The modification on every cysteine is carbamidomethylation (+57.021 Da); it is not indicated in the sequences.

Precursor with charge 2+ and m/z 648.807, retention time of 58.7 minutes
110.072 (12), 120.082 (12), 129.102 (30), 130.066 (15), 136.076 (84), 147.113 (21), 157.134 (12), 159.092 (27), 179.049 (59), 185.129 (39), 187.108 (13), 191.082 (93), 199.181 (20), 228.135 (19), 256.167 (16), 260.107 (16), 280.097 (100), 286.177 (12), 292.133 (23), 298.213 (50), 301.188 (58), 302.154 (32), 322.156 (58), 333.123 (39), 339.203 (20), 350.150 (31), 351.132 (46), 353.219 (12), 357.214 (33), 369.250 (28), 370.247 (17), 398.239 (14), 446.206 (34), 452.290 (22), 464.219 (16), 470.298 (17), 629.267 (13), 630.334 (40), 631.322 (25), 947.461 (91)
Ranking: {"YWGGSGPQYPGK": "45%"}
Fragment annotation:
y10: 947.461
immonium Y: 136.076
a2: 322.156
y3: 301.188
internal GPQY: 446.206
b2: 350.150
y1-H2O: 129.102
immonium W: 159.092
y1: 147.113
y2-NH3: 187.108

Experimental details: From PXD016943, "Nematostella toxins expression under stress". The sample was obtained from Nematostella vectensis. Proteins were proteolysed with trypsin. Instrument = Q Exactive; fragmentation = HCD.